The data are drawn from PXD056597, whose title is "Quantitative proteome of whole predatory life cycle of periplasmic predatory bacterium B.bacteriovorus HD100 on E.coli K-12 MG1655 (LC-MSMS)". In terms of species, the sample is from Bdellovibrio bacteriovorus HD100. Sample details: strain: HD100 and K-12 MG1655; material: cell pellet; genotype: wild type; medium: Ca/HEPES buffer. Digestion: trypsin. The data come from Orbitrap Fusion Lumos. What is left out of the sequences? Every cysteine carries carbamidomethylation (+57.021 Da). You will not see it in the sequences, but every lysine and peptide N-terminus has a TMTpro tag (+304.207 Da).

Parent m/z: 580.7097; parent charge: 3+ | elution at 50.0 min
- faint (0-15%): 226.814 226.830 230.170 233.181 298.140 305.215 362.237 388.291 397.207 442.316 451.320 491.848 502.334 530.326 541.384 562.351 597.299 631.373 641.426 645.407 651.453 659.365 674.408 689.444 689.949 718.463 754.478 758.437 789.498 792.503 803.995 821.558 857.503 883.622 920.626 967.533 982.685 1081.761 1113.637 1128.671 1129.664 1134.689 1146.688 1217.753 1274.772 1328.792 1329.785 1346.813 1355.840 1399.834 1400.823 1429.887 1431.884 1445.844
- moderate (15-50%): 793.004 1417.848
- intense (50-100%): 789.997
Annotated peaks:
internal PAE: 298.140
tag ion: 305.215
b(1): 362.237
internal PAEV: 397.207
y(2)^2: 442.316
y(1): 451.320
y(3)^2: 491.848
a(3): 502.334
b(3): 530.326
y(4)^2: 541.384
a(4): 631.373
y(6)^2: 641.426
b(7)^2: 645.407
b(4): 659.365
y(7)^2: 689.949
b(5): 758.437
b(6): 857.503
y(2): 883.622
y(3): 982.685
y(4): 1081.761
Suggested sequence: GPAEVVKK [0.99]
Elemental formula: C61[13C]21H141N13[15N]6O20
Calculated mass: 1739.1127 Da
Backbone bonds with an ion: 7 of 7
Source protein: Large ribosomal subunit protein bL21 (rplU, Q6MGS3)
Residues: 141-148
Species: Bdellovibrio bacteriovorus
Observed mass: 1739.107 Da
Order not fixed by the main ion series: none